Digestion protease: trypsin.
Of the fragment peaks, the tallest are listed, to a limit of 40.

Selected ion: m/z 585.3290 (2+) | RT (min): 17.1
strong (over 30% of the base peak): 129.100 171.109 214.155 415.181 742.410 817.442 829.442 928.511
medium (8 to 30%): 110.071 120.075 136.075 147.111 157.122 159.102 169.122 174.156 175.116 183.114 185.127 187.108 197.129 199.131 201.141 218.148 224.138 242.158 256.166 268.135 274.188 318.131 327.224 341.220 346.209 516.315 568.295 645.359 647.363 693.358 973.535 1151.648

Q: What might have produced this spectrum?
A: QLVSPEGLQAK
Match probability: 0.99

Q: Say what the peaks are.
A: 147.111 y1, 218.148 y2, 346.209 y3, 516.315 y5, 645.359 y6, 742.410 y7, 829.442 y8, 928.511 y9, 341.220 b3, 224.138 b2-H2O, 693.358 b7-H2O, 214.155 a2

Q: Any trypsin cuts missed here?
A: No.